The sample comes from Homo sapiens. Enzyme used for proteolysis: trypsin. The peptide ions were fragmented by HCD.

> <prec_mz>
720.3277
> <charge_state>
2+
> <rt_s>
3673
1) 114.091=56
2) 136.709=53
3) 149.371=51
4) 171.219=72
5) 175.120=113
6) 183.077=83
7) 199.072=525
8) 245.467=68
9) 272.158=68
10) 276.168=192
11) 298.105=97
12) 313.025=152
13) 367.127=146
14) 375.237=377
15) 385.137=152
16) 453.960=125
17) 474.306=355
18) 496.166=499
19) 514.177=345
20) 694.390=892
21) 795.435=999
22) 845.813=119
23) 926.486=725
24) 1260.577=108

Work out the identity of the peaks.
y1 +R	175.120
y2 +T	276.168
y3 +V	375.237
y4 +V	474.306
y6 +GY	694.390
y7 +T	795.435
y8 +M	926.486
b2 +[-17.0265]-QA	183.077
b3 +D	298.105
b4 +S	385.137
b5 +E	514.177
b4-H2O	367.127
b5-H2O	496.166

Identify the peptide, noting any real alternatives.
[-17.0265]-QADSEMTGYVVTR - secure, 99%

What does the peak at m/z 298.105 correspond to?
mz=298.105; ion=b3; description=the first 3 residues (QAD), charge 1+

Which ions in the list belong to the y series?
y1, y2, y3, y4, y6, y7 and y8.

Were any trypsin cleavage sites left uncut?
Zero.